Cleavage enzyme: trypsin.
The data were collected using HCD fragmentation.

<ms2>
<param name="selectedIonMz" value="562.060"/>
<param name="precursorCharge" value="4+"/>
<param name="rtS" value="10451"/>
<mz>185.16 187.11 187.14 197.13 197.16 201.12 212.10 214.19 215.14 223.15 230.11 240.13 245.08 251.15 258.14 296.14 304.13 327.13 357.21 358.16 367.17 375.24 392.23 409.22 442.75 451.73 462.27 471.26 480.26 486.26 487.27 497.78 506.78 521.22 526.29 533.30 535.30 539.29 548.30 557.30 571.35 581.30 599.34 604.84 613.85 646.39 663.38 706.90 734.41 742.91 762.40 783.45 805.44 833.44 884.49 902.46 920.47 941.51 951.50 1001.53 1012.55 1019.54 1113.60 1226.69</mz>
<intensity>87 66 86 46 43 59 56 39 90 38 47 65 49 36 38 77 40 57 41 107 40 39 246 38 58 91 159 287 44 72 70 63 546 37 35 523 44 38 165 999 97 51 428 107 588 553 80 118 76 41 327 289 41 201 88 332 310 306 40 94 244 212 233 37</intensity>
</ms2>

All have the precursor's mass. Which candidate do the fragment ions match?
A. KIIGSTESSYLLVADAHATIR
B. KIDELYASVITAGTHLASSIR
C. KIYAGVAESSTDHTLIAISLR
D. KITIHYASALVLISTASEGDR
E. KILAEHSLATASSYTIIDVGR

Candidate B. Matched fragment ions of the b and y series: 0 for A, 25 for B, 2 for C, 0 for D and 0 for E.

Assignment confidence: very strong, 99%
Fragment matches: 187.11 is int SV | 187.14 is int IT-CO | 197.13 is int IT-H2O | 201.12 is int SI | 212.10 is int TAG-H2O | 214.19 is a(2) | 215.14 is int IT | 223.15 is int HL-CO | 230.11 is int TAG | 240.13 is int ASV-H2O | 245.08 is int DE | 251.15 is int HL | 258.14 is int ASV | 296.14 is int GTH | 357.21 is b(3) | 358.16 is int IDE | 367.17 is int AGTH | 375.24 is y(3) | 392.23 is y(7)++ | 409.22 is int GTHL | 442.75 is y(8)++ | 451.73 is b(8)-H2O++ | 462.27 is y(4) | 471.26 is y(9)++ | 486.26 is b(4) | 497.78 is y(10)-H2O++ | 506.78 is y(10)++ | 521.22 is int DELY | 533.30 is y(5) | 548.30 is y(11)-H2O++ | 557.30 is y(11)++ | 571.35 is a(5) | 599.34 is b(5) | 604.84 is y(12)-H2O++ | 613.85 is y(12)++ | 646.39 is y(6) | 663.38 is y(13)++ | 706.90 is y(14)++ | 734.41 is a(6) | 762.40 is b(6) | 783.45 is y(7) | 805.44 is a(7) | 833.44 is b(7) | 884.49 is y(8) | 902.46 is b(8)-H2O | 920.47 is b(8) | 941.51 is y(9) | 1001.53 is b(9)-H2O | 1012.55 is y(10) | 1019.54 is b(9) | 1113.60 is y(11) | 1226.69 is y(12)